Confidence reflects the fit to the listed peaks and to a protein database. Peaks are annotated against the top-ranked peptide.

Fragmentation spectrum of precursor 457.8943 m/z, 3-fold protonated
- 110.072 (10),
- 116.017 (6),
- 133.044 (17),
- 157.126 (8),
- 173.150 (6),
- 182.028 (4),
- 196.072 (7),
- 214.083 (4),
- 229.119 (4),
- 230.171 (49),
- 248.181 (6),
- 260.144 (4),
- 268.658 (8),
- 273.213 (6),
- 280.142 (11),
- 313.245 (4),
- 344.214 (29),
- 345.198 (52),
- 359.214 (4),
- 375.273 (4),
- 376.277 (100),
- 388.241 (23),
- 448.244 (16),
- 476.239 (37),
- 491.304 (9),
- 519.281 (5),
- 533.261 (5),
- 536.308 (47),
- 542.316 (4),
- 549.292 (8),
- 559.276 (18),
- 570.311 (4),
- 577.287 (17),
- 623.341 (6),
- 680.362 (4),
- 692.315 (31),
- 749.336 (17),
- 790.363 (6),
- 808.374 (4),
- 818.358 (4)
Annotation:
* 133.044 = imm. C(cam)
* 230.171 = whole tag
* 260.144 = y2-NH3²⁺
* 268.658 = y2²⁺
* 345.198 = b1
* 376.277 = y1
* 448.244 = a2
* 476.239 = b2
* 519.281 = y2-NH3
* 536.308 = y2
* 549.292 = a3
* 559.276 = b3-H2O
* 577.287 = b3
* 623.341 = y3
* 680.362 = y4
* 692.315 = b4
* 749.336 = b5
* 818.358 = b6-H2O
Putative IDs:
#1 (+229.16)-DMTN(+0.98)GSC(+57.02)K(+229.16): 99%
PTMs: a TMT 6/10/11-plex tag on the N-terminus, deamidation on N4, carbamidomethylation on C7 and a TMT 6/10/11-plex tag on K8
Theoretical neutral mass: 1370.6576 Da
Precursor error: +2.5 ppm
Cleavages seen: 7 of 7
From protein: Ribonuclease pancreatic (Rnase1, P00683)
Position in protein: 59-66
Species: Mus musculus
Observed mass: 1370.661 Da
Order not shown by the fragments: none

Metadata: The sample derives from Mus musculus. Conditions of this sample: strain: C57BL/6J; material: pancreatic islets.